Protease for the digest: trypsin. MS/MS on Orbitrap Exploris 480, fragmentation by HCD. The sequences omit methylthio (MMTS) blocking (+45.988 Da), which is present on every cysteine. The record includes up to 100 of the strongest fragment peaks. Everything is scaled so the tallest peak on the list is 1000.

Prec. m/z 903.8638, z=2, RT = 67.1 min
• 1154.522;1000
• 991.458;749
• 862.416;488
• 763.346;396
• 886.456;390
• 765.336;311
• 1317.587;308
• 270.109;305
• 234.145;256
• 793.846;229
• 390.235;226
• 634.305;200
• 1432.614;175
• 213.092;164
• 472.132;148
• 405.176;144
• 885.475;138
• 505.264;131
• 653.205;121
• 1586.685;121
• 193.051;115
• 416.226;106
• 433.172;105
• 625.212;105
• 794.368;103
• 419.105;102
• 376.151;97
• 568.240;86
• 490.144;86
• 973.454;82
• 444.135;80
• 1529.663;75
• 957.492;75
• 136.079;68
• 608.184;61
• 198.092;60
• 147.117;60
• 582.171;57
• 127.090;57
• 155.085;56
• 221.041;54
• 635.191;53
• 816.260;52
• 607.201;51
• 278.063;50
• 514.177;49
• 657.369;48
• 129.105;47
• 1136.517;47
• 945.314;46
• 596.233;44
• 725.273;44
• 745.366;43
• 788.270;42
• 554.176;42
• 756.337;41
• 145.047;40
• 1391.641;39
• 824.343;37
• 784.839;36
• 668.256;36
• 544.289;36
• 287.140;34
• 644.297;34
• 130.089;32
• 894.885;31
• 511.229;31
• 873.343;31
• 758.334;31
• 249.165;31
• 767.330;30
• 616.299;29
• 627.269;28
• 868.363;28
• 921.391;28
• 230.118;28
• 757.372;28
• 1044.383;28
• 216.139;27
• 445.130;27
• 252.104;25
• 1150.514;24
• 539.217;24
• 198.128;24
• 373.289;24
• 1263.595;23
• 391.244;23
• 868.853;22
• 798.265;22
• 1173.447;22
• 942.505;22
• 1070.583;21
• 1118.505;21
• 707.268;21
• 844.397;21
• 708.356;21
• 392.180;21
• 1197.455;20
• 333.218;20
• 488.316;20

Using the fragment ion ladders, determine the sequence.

The precursor ion (m/z 903.8638, charge 2+) has a neutral mass of 1805.713 Da.

Beginning at water plus a proton (19.018), read the y ions from the C-terminus:
y2 234.145: +215.127 = tentatively K + S, order unknown
y ion 390.235: +156.090 = tentatively R, or G + V, order unknown
y ion 505.264: +115.029 = D
y ion 634.305: +129.041 = E
y ion 763.346: +129.041 = E
y ion 862.416: +99.070 = V
y ion 991.458: +129.042 = E
y ion 1154.522: +163.064 = Y
y ion 1317.587: +163.065 = Y
y ion 1432.614: +115.027 = D
y ion 1529.663: +97.049 = P
y ion 1586.685: +57.022 = G
From the last y ion up to MH+: 220.04 = tentatively A + C(+45.99), order unknown

b series read N-terminus first; origin at a proton (1.007):
b2 221.041: +220.034 = tentatively A + C(+45.99), order unknown
b3 278.063: +57.022 = G
b5 490.144: +212.081 = tentatively D + P, order unknown
b6 653.205: +163.061 = Y
b8 945.314: +292.109 = tentatively E + Y, order unknown
b9 1044.383: +99.069 = V

Result: (220.034 Da)GPDYYEVEED(156.090 Da)(215.127 Da), incomplete where a mass is shown.

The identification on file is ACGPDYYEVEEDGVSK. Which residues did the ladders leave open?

AC[+45.9877] accounts for the 220.034 gap (calc. 220.034).
GV accounts for the 156.090 gap (calc. 156.090).
SK accounts for the 215.127 gap (calc. 215.127).
Total: 1805.712 Da calculated, 1805.713 Da from the precursor.

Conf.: 0.99
Ions assigned:
234.145: y2
390.235: y4
505.264: y5
634.305: y6
763.346: y7
862.416: y8
991.458: y9
1154.522: y10
1317.587: y11
1432.614: y12
1529.663: y13
765.336: y13++
1586.685: y14
793.846: y14++
221.041: b2
278.063: b3
490.144: b5
653.205: b6
945.314: b8
1044.383: b9
616.299: y6-H2O
844.397: y8-H2O
973.454: y9-H2O
1136.517: y10-H2O
756.337: y13-H2O++
784.839: y14-H2O++
472.132: b5-H2O
635.191: b6-H2O
798.265: b7-H2O
625.212: a6
270.109: internal-GPD
376.151: internal-PDY
392.180: internal-YEV
419.105: internal-CGPD
433.172: internal-GPDY
539.217: internal-PDYY
668.256: internal-PDYYE
767.330: internal-PDYYEV